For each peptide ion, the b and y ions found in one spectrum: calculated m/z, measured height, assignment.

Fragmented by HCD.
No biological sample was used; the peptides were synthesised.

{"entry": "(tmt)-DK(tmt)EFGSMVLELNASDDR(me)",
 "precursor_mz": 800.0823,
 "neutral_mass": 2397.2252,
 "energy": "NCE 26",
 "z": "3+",
 "Mz": [189.135,304.162,345.197,351.731,489.787,506.221,561.813,577.258,627.334,676.868,691.301,733.410,797.931,804.385,854.473,911.495,933.427,947.013,1027.525,1046.511,1048.043,1105.556,1145.580],
 "I": [330,690,140,70,110,120,160,150,520,1000,260,710,830,300,430,270,250,180,100,370,510,250,120],
 "ann": ["y1","y2","b1","b2^2","b4^2","y4","b6^2","y5","b7^2","b8^2","y6","b9^2","b10^2","y7","b11^2","b12^2","y8","b13^2","y16^2","y9","b15^2","b16^2","y10"]}

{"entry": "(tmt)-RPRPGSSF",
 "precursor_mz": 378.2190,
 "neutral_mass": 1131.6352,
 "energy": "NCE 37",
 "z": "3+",
 "Mz": [166.086,193.639,253.118,320.216,368.743,386.271,397.253,440.769,483.324,484.285,494.225,747.378],
 "I": [1000,230,170,120,60,80,210,190,70,40,50,250],
 "ann": ["y1","b1^2","y2","b3^2","b4^2","b1","b5^2","b6^2","b2","b7^2","y5","y7"]}

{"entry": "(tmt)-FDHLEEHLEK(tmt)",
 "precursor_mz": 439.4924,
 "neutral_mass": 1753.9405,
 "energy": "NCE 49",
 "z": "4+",
 "Mz": [315.166,371.708,376.276,377.239,378.234,436.229,492.266,505.318,618.402,629.324,742.409,871.451,1000.494],
 "I": [160,20,250,150,30,20,1000,280,110,350,50,40,10],
 "ann": ["b3^2","b4^2","y1","b1","y4^2","b5^2","b2","y2","y3","b3","b4","b5","b6"]}

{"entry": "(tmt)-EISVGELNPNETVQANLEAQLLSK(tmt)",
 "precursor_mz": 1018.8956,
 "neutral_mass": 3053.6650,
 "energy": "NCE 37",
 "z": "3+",
 "Mz": [359.213,376.276,463.308,472.297,559.329,576.392,658.397,689.476,715.419,817.534,844.461,888.572,957.545,1017.614,1071.588,1130.698,1244.741,1315.778,1443.837],
 "I": [167,762,905,191,214,572,286,333,167,191,548,286,476,214,1000,71,95,71,71],
 "ann": ["b1","y1","y2","b2","b3","y3","b4","y4","b5","y5","b6","y6","b7","y7","b8","y8","y9","y10","y11"]}